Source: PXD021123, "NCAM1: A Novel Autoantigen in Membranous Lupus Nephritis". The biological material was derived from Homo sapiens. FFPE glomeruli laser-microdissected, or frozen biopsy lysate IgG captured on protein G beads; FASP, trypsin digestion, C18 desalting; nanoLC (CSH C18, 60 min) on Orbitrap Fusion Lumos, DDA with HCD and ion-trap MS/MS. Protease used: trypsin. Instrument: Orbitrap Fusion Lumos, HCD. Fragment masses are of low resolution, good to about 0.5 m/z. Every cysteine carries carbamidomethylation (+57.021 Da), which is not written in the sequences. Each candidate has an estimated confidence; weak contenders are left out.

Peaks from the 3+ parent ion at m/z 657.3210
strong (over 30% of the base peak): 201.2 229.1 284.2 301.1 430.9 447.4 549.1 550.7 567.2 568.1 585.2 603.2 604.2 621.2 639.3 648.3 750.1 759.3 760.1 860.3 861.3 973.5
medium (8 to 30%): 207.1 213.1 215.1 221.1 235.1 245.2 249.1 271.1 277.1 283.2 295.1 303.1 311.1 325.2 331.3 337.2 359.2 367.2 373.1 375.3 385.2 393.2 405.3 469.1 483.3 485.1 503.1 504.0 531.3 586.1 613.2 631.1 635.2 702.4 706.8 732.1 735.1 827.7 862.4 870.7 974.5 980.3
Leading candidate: WTNDYSMVLTGAAIYHK
Match probability: 0.90
Modifications: none
Chemical formula: C90H132N22O26S
Calculated monoisotopic mass: 1968.9404 Da
Backbone bonds with an ion: 6 of 16
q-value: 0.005
Neutral mass: 1968.941 Da
Order not shown by the fragments: W1-V8, A12-I14, H16-K17
Annotated peaks: y2 at 284.2 | b3-17 at 385.2 | y8(2+) at 430.9 | y3 at 447.4 | y6 at 702.4 | y7 at 759.3 | y7 13C at 760.1 | y8 at 860.3 | y8 13C at 861.3 | y9 at 973.5 | y9 13C at 974.5